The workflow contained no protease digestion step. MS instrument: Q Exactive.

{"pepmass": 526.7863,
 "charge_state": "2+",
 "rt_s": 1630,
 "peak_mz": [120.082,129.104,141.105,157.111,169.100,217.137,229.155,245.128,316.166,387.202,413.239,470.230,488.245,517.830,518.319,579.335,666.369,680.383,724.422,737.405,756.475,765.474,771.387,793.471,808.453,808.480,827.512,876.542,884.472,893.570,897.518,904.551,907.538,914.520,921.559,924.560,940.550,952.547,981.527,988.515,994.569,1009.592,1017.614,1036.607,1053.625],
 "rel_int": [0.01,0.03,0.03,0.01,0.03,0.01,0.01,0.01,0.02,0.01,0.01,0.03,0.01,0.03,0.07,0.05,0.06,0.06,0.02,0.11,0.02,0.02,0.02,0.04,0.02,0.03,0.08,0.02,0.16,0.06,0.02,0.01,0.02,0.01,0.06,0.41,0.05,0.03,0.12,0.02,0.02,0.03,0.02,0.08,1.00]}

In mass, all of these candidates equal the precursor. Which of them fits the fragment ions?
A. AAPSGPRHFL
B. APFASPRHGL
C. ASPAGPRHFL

B.

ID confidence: very high, 99%
Assigned peaks: y5 at 579.335 | y6 at 666.369 | y7 at 737.405 | y8 at 884.472 | y9 at 981.527 | b3 at 316.166 | b4 at 387.202 | a2 at 141.105 | immonium F at 120.082